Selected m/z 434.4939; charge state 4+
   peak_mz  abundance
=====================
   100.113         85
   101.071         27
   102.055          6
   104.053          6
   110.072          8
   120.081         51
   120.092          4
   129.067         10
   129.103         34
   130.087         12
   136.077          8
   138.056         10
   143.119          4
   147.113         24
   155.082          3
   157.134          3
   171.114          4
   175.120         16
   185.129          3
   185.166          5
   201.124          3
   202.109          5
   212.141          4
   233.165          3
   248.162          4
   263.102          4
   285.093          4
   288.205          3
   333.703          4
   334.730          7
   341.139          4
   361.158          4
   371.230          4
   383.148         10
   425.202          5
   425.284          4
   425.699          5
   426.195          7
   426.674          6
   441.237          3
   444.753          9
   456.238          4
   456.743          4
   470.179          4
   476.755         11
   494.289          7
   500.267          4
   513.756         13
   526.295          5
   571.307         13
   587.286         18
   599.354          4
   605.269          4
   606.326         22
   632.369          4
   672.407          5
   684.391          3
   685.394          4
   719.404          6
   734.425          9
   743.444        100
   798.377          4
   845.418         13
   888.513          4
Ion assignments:
immonium Q	101.071
immonium E	102.055
immonium M	104.053
immonium F	120.081
y1-H2O	129.103
y1-NH3	130.087
y1	147.113
b3	371.230
y7++	441.237
y8-CH4SO++	444.753
y8++	476.755
b4	500.267
b5	571.307
y5	606.326
b6	684.391
y6	734.425
Top hit: KELEALVAM[Oxidation]KPSQFK [0.99]
Theoretical neutral mass: 1733.9386 Da | Explained intensity: 34% | Bonds covered: 9 of 14 | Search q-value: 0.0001 | Source protein: NADH-cytochrome b5 reductase 1 (CBR1, P38626) | Location: 194-208 | Species: Saccharomyces cerevisiae | Measured neutral mass: 1733.946 Da | Stretches of unproven order: K1-L3, P11-F14

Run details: Sample origin: Saccharomyces cerevisiae. Experimental condition: material: mitochondria; genotype: fmp40 deletion; method: Orbitrap Exploris 480, DDA positive mode. The digesting enzyme was trypsin. The method of fragmentation was HCD.